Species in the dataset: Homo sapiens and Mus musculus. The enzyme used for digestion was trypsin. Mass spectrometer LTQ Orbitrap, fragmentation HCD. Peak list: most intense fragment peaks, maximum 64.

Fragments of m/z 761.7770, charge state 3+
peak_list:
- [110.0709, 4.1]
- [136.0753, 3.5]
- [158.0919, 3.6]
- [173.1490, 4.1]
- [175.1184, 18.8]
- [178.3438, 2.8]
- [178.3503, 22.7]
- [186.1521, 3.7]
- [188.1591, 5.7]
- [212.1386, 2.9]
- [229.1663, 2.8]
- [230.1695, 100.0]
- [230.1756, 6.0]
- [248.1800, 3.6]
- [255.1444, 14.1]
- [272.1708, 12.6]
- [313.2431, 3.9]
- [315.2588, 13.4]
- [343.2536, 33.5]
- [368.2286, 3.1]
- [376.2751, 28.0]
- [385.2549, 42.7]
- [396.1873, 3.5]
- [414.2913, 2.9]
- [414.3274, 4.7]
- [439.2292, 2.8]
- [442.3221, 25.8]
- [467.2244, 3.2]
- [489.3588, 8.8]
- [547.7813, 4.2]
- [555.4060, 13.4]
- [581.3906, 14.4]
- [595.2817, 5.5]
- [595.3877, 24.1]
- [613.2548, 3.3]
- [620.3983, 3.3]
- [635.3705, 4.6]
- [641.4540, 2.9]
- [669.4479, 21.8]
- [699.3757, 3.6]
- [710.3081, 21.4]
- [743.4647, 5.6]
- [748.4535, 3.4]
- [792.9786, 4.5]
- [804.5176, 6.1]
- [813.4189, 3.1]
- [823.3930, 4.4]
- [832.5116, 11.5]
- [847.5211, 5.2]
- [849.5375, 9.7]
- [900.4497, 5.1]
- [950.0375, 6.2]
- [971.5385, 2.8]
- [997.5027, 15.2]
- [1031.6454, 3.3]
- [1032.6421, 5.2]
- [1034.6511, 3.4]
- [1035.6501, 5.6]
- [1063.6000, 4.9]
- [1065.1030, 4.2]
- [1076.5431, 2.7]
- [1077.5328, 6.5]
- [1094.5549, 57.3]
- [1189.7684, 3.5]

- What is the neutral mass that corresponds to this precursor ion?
  It comes to 2282.309 Da, via (m/z − 1.00728) × 3.

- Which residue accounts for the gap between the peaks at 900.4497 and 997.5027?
  The spacing of 97.0530 matches proline (P), whose residue mass is 97.0528.

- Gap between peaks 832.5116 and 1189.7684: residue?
  That is a gap of 357.2568, so it matches lysine (K) with a TMT 6/10/11-plex tag (residue mass 357.2579).

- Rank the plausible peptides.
  1. (+229.16)-LVLNYK(+229.16)PPSNAQDLPR (secure, 99%)

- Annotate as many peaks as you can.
  230.1695 = cleaved tag, 1094.5549 = y10, 385.2549 = y3, 343.2536 = b1, 442.3221 = b2, 595.3877 = b6++, 669.4479 = b4, 175.1184 = y1, 997.5027 = y9, 255.1444 = y2-NH3, 315.2588 = a1, 555.4060 = b3, 272.1708 = y2, 832.5116 = b5, 1077.5328 = y10-NH3, 950.0375 = b13++, 804.5176 = a5, 595.2817 = internal PPSNAQ, 900.4497 = y8, 414.3274 = a2, 635.3705 = internal NYK(+229.16), 792.9786 = b10++, 547.7813 = y10++, 158.0919 = y1-NH3, 699.3757 = y6, 136.0753 = immonium Y, 1189.7684 = b6, 396.1873 = internal PPSN, 748.4535 = internal LNYK(+229.16), 613.2548 = internal PSNAQD, 467.2244 = internal PPSNA, 368.2286 = y3-NH3, 813.4189 = y7, 641.4540 = a4, 1076.5431 = y10-H2O

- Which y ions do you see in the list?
  y1, y2, y3, y6, y7, y8, y9 and y10.